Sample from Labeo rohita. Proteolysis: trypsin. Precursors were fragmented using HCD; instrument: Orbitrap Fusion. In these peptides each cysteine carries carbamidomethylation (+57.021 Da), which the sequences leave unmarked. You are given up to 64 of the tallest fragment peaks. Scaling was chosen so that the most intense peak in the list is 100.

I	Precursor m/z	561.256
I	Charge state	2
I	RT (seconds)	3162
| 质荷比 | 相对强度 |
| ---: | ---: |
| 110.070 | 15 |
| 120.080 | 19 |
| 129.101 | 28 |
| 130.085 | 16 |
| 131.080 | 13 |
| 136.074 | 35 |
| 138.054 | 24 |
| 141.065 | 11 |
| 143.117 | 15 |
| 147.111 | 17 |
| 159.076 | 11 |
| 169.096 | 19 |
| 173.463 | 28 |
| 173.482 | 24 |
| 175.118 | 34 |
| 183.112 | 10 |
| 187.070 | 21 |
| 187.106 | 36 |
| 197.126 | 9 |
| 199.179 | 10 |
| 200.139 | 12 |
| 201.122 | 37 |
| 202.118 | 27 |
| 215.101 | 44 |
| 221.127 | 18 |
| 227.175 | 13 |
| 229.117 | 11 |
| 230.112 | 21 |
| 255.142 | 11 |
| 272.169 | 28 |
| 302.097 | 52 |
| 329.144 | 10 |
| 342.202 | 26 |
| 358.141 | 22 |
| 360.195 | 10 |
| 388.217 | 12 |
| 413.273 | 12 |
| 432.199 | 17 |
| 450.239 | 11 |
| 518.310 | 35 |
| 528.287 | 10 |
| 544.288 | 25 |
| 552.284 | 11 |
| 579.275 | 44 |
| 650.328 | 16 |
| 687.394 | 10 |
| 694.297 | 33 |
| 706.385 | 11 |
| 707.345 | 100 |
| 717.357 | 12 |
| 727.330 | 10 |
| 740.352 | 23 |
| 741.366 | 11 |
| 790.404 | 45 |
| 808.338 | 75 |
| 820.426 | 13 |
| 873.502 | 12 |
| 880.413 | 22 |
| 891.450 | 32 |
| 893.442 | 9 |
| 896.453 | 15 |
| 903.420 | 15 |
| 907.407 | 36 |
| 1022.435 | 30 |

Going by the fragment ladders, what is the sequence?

The precursor at m/z 561.256, charge 2+, has a neutral mass of 1120.497 Da.

For the y series, read from the C-terminus and start from water plus a proton (19.018):
y1 175.118: +156.100 = R
y2 272.169: +97.051 = P
y3 432.199: +160.030 = C(+57.02)
y4 579.275: +147.076 = F
y5 694.297: +115.022 = D
y6 808.338: +114.041 = N
y7 907.407: +99.069 = V
y8 1022.435: +115.028 = D
Intact peptide (MH+) less the final y ion: 99.07 = V

The spectrum is assigned to VDVNDFCPR, calculated mass 1120.497 Da.

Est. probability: 0.99
Assignments: y6 (808.338), b2 (215.101), y4 (579.275), y7 (907.407), a2 (187.106), y1 (175.118), y5 (694.297), y8 (1022.435), y2 (272.169), imm(F) (120.080), y3 (432.199), y2-17 (255.142), internal DVN (329.144)
Probably mixed in: ADDIGAEAFGR (2+, m/z 561.26): b2 (187.070), b3 (302.097), y6 (650.328), y7 (707.345), y8 (820.426)